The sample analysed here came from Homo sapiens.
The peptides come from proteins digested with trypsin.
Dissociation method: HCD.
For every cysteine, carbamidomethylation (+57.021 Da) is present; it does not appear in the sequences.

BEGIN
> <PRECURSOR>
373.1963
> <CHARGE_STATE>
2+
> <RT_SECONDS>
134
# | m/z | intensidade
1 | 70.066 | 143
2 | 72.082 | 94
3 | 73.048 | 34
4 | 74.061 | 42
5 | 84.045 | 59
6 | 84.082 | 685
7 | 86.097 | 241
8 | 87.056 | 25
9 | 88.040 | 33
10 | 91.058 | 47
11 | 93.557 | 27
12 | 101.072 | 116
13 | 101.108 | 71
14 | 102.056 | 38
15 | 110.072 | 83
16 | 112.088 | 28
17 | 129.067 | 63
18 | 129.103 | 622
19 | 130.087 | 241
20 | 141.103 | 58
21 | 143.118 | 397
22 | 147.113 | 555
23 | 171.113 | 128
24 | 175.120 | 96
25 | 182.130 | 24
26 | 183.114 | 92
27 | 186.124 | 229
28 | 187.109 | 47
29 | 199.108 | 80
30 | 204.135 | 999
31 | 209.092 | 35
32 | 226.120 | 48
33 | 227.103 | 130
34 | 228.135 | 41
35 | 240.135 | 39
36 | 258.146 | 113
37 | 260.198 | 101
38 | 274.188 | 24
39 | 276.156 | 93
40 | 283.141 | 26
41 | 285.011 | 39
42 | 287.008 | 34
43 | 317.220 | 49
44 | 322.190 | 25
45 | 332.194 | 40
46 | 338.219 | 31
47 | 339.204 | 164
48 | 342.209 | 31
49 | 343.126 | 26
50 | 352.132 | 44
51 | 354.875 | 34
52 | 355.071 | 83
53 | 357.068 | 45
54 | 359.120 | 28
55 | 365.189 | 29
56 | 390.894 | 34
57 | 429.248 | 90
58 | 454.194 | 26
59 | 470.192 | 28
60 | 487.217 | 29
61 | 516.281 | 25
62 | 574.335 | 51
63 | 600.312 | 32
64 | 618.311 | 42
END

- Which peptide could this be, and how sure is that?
  GATSPGQK, probability 0.98

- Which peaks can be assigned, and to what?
  70.066 (imm P); 74.061 (imm T); 84.045 (imm Q-NH3); 84.082 (imm K-NH3); 101.072 (a2); 101.108 (imm K); 129.067 (b2); 129.103 (y1-H2O); 130.087 (y1-NH3); 147.113 (y1); 258.146 (y2-NH3); 332.194 (y3); 429.248 (y4); 516.281 (y5)

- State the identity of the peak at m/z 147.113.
  m/z 147.113: y1, the last residue (K), charge 1+.

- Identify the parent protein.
  WD repeat-containing protein 43 (WDR43, Q15061), residues 587 to 594.

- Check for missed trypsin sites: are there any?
  It has none.